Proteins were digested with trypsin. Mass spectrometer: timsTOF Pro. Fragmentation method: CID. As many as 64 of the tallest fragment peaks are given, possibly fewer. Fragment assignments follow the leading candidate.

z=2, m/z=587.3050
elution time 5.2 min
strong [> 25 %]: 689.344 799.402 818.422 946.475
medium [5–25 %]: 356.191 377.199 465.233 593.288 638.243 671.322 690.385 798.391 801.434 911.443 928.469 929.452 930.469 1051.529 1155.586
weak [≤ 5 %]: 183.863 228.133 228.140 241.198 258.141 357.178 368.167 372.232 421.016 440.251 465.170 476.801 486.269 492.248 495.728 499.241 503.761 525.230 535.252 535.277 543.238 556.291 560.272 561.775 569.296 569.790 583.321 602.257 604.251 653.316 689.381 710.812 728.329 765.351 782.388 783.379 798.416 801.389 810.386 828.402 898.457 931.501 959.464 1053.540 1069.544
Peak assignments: nothing assigned
Proposed sequence: no peptide assigned